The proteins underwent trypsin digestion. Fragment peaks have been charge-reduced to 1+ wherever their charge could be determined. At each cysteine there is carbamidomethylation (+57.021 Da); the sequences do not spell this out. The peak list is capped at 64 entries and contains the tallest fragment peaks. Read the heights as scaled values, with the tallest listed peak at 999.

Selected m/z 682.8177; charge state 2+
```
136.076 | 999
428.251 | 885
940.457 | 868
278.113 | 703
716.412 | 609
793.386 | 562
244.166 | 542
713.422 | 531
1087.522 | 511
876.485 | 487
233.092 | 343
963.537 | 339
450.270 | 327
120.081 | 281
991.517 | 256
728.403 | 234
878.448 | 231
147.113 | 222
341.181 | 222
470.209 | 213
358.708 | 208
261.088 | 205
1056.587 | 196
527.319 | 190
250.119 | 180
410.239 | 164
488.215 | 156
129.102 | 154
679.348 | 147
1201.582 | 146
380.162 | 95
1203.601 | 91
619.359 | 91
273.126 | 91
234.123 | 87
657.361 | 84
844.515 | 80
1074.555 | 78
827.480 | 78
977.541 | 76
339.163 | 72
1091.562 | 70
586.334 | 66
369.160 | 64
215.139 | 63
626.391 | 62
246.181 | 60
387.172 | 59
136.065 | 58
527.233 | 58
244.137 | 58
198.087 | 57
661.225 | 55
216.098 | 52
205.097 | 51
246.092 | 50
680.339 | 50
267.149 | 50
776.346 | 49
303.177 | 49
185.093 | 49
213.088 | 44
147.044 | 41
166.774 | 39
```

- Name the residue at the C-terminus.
  The residue is lysine (K).

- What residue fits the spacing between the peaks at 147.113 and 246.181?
  A gap of 99.068 fits valine (V), residue mass 99.068.

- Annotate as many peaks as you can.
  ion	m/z
imm(F)	120.081
y1-H2O+	129.102
imm(Y)	136.076
y1+	147.113
y2+	246.181
a2+	250.119
b2-NH3+	261.088
b2+	278.113
y4+	450.270
y6+	679.348
y7+	793.386
y8+	940.457
y9+	1087.522

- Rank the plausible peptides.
  YNFFNNDGFVK (almost certain)